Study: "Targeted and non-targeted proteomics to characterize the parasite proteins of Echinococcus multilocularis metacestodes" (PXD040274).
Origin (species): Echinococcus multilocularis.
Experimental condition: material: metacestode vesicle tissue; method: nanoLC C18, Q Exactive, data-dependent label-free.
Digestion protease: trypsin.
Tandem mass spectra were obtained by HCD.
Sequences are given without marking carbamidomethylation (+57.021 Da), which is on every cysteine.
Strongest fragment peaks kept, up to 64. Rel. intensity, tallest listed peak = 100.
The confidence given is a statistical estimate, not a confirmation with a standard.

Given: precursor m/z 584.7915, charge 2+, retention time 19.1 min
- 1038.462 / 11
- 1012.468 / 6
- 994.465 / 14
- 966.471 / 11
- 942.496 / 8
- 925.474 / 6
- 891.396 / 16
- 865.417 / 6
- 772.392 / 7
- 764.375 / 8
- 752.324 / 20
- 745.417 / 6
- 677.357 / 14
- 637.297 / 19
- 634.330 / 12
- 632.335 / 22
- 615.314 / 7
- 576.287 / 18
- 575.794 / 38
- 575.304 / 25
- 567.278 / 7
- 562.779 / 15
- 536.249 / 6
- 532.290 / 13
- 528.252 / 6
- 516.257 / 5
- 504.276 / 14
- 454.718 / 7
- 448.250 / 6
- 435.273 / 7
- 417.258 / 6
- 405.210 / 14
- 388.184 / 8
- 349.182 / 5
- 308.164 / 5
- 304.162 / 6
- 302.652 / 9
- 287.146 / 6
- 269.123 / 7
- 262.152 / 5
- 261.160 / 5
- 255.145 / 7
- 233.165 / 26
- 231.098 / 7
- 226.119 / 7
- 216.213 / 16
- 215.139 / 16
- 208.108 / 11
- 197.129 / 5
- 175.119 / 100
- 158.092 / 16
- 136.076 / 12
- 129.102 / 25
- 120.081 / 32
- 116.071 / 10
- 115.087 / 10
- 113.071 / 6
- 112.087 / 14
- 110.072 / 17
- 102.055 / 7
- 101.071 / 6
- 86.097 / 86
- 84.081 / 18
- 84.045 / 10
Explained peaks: y1+ +R (175.119), y2+ +E (304.162), y3+ +T (405.210), y4+ +M (536.249), y5+ +T (637.297), y6+ +D (752.324), y7++ +R (454.718), y8++ +F (528.252), b2+ +LF (261.160), b3+ +R (417.258), b4+ +D (532.290), b6+ +TM (764.375), b7+ +T (865.417), b8+ +E (994.465), y1-NH3+ (158.092), y3-NH3+ (388.184), y7-NH3+ (891.396), y8-NH3+ (1038.462), b5-H2O++ (308.164), a2+ (233.165), a8+ (966.471), parent-H2O++ (575.794), parent-NH3++ (576.287), internal TE (231.098), immonium E-H2O (84.045), immonium L/I (86.097), immonium E (102.055), immonium R-NH3 (112.087), immonium F (120.081)
Rank 1: LFRDTMTER
Confidence: 0.99
Chemical formula: C49H81N15O16S
Share of listed intensity explained: 59%
Cleavages seen: 8 of 8
Precursor neutral mass: 1167.568 Da
Residues the ladder does not order: none